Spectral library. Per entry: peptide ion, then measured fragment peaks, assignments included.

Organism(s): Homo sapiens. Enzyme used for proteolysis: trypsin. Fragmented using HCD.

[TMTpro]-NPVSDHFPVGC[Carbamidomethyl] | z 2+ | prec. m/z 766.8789
110.071 100 imm H
112.087 5
120.081 14 imm F
136.076 8
158.092 4
169.134 33 int PV-CO
175.119 33
179.049 9 y1
197.128 18 int PV
225.098 6
227.754 5
230.172 14
233.180 7
236.070 26 y2
245.129 4 int FP
254.150 9 int PVG
305.216 21 cleaved tag
323.227 4
335.138 6 y3
363.203 5
364.206 7
376.290 6
380.185 6
404.286 15
405.209 11
418.301 9
419.258 31 b1
432.192 27 y4
433.274 6
451.322 16
463.754 16
464.257 22
477.753 17 b6²⁺
478.254 21
528.784 4
537.792 5
551.787 8
579.260 4 y5
587.386 4 a3
597.345 4
600.316 4
611.340 4
615.382 13 b3
620.341 5
659.866 4
684.317 5
702.410 6 b4
739.409 4
753.906 12
758.449 4
817.439 54 b5
852.436 4
926.515 5
927.508 7
954.501 10 b6
955.503 15
1073.581 5
1074.575 6
1345.669 11
1373.681 11
1375.703 6
1376.717 6
1377.721 8
1380.696 4
Probability correct: 0.99

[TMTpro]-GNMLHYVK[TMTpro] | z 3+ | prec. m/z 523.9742
110.071 100 imm H
136.075 9 imm Y
166.061 2
175.118 2
223.155 1 int LH-CO
230.171 4
232.178 1
233.180 2
251.150 1 int LH
273.134 5 int HY-CO
301.129 6 int HY
305.215 4 cleaved tag
362.239 2 b1
382.188 3 int MLH
388.288 2
400.197 1 int HYV
415.238 3
420.241 1
425.758 3 y4²⁺
429.235 10 b5²⁺
433.275 2
448.285 2 a2
451.320 27 y1
476.279 28 b2
510.767 1 b6²⁺
518.363 1
546.357 6
550.388 25 y2
579.324 14 a3
606.318 1
607.319 47 b3
609.390 2
659.445 3
689.377 1
692.410 11 a4
704.892 1
705.389 2
707.394 1
713.451 22 y3
719.404 1
720.403 46 b4
799.377 1
829.466 2 a5
850.509 6 y4
857.458 3 b5
1020.529 1 b6
1247.631 1
1249.637 1
Probability correct: 0.99